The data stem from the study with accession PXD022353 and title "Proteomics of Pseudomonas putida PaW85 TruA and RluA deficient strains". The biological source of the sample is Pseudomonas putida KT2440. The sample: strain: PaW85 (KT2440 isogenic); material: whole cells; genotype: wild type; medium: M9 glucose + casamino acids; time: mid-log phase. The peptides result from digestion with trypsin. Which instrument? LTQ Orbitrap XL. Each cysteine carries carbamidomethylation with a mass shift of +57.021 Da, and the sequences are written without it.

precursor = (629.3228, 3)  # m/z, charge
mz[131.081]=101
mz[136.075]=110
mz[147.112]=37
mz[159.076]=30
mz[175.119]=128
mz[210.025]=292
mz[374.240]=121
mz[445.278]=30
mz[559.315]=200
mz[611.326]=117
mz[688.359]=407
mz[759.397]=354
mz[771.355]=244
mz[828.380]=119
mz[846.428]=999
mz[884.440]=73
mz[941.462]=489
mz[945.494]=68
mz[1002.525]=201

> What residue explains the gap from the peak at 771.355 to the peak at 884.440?
The difference is 113.085, which corresponds to leucine or isoleucine (L/I), residue mass 113.084.

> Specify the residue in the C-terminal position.
Lysine, i.e. K.

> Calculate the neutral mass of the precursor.
The neutral mass is 1884.947 Da, from (m/z − 1.00728) × 3.

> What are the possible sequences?
* GVGHFLCIGVSAENAGAVK, almost certain

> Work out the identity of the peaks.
[(846.43, "y9"), (941.46, "b9"), (688.36, "y7"), (759.40, "y8"), (771.36, "b7"), (1002.53, "y11"), (559.32, "y6"), (374.24, "y4"), (611.33, "b6"), (131.08, "internal SA-28"), (884.44, "b8"), (945.49, "y10"), (147.11, "y1"), (445.28, "y5"), (159.08, "internal SA")]

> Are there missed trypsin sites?
No.

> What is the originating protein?
tRNA D-aminoacylase (ycfH, Q88LG6), residues 32 to 50.